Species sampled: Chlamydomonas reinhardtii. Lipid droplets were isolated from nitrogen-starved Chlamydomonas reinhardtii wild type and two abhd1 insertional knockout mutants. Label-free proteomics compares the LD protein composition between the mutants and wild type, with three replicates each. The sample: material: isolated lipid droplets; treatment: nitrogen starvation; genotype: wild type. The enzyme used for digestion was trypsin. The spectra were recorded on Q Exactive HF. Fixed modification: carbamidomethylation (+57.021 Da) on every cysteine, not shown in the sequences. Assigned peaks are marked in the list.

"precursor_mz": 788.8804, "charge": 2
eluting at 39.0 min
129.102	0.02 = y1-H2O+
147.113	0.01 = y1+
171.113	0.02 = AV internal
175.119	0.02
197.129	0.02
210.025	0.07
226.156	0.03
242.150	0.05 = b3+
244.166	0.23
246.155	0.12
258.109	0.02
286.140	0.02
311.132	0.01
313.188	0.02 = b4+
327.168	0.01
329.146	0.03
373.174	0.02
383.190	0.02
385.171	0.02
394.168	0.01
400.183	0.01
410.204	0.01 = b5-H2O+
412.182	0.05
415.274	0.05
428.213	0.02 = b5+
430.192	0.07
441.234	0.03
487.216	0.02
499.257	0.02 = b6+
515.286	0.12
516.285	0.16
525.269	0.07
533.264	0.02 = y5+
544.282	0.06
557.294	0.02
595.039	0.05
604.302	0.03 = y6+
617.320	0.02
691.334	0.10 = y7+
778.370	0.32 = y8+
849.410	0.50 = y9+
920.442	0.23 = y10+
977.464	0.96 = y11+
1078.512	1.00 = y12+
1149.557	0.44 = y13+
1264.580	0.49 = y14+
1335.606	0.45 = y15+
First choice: AAVADATGAASSAAT(fo)DAK
How sure: toss-up, 60%
Other contenders: AAVADATGAASSAATDAR (long shot, 20%)
More than one peptide fits the precursor and some of the fragments.
Observed mass: 1575.746 Da